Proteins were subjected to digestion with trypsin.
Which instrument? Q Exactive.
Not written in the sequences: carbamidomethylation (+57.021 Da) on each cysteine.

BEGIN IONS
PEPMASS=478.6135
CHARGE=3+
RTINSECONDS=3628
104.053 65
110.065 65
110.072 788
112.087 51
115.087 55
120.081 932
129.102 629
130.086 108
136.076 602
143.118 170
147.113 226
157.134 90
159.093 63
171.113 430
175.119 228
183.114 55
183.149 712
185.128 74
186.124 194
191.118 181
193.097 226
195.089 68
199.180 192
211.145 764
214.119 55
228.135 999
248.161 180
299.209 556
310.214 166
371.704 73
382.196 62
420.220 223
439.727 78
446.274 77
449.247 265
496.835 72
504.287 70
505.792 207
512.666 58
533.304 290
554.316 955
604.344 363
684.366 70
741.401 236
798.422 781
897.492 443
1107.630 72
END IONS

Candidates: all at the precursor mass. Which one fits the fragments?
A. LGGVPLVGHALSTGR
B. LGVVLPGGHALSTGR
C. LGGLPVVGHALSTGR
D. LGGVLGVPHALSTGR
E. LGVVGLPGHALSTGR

Chosen: A (LGGVPLVGHALSTGR).

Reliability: near certain
Peak labels: 110.072 [immonium H], 112.087 [immonium R-NH3], 143.118 [a2], 157.134 [internal AL-CO], 171.113 [b2], 175.119 [y1], 183.149 [internal PL-CO], 185.128 [internal AL], 195.089 [internal GH], 211.145 [internal PL], 214.119 [internal GGV], 228.135 [b3], 310.214 [internal VPL], 420.220 [y4], 449.247 [y9^2], 505.792 [y10^2], 533.304 [y5], 554.316 [y11^2], 604.344 [y6], 741.401 [y7], 798.422 [y8], 897.492 [y9], 1107.630 [y11]